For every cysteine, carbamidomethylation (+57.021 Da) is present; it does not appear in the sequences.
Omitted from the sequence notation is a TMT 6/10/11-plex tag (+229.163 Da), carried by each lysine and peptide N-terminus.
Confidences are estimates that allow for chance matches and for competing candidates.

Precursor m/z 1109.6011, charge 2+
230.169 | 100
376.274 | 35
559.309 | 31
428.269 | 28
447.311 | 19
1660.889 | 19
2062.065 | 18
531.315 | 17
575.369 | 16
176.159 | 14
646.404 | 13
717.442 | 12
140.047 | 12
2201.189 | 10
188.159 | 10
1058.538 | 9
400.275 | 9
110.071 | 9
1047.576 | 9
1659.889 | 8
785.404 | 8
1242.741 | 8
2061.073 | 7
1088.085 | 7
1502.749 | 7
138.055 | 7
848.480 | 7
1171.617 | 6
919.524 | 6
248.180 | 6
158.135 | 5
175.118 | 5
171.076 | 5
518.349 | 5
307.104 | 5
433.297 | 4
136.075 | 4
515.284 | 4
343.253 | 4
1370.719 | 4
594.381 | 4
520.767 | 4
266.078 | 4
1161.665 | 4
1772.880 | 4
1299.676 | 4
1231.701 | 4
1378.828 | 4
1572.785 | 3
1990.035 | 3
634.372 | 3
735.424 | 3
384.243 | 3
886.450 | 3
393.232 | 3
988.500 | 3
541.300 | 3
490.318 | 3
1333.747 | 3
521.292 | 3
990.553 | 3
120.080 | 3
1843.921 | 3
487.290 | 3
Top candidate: PTMPETTALGAAMAAGAAK, very strong, 99%
Theoretical neutral mass: 2217.1903 Da | Precursor mass error: -1.2 ppm | Matched intensity: 61% | Bonds covered: 16 of 18 | From protein: Probable glycerol kinase (NEMVEDRAFT_v1g213886, A7SKX9) | Species: Nematostella vectensis | Neutral mass: 2217.188 Da
Fragment annotation:
mz,ion
230.169,tag ion
376.274,y1
400.275,a2
428.269,b2
447.311,y2
518.349,y3
531.315,a3
541.300,b3-18
559.309,b3
575.369,y4
646.404,y5
717.442,y6
785.404,b5
848.480,y7
886.450,b6
919.524,y8
990.553,y9
1047.576,y10
1058.538,b8
1171.617,b9
1231.701,y12
1299.676,b11
1370.719,b12
1572.785,b14
1659.889,y16

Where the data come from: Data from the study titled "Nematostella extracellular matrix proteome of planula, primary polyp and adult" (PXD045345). Taxonomy: Nematostella vectensis. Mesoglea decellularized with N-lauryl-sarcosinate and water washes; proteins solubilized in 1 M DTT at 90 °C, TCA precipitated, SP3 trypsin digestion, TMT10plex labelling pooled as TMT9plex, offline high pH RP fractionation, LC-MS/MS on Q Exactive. Sample details: material: decellularized mesoglea (extracellular matrix). Protein digestion was performed with trypsin. The measurements were made on Q Exactive.